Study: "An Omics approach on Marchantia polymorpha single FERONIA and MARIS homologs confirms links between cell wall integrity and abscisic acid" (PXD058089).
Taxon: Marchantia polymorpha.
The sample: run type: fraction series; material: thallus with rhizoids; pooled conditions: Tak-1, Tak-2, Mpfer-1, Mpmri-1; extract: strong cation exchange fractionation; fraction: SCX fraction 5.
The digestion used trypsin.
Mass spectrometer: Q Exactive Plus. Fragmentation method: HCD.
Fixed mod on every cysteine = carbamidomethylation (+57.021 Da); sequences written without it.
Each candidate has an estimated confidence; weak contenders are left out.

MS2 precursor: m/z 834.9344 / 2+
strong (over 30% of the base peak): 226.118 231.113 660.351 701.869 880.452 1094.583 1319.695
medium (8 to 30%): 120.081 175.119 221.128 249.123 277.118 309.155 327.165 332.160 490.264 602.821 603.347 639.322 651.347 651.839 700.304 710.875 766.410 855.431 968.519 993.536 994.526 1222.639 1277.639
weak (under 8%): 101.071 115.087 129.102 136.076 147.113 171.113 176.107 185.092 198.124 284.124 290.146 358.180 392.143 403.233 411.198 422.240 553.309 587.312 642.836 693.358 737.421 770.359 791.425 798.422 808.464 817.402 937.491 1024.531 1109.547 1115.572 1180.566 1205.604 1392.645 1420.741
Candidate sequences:
#1 FTTPQTINYISLDR	99%
Elemental formula: C75H117N19O24; Mass error: +1.4 ppm; Bond coverage: 12 of 13; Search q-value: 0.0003; Order not shown by the fragments: F1-T2
Interpreted peaks:
immonium Q 101.071
immonium F 120.081
immonium Y 136.076
y1 175.119
int. PQ-CO 198.124
a2 221.128
int. PQ 226.118
b2-H2O 231.113
b2 249.123
y2 290.146
int. TPQ-H2O 309.155
int. TPQ 327.165
b3-H2O 332.160
y3 403.233
y4 490.264
y10-H2O^2 602.821
y5 603.347
y11-H2O^2 651.347
y11-NH3^2 651.839
y11^2 660.351
y12-H2O^2 701.869
y12^2 710.875
y6 766.410
y7 880.452
y8 993.536
y9 1094.583
y10 1222.639
y11 1319.695
y12 1420.741
Another precursor seems to contribute: FEDPADGEAALTASFK, charge 2, m/z 834.89; its peaks: y1 147.113, b2 277.118, b3 392.143, y7 737.421, y10 994.526, y11 1109.547, y13 1277.639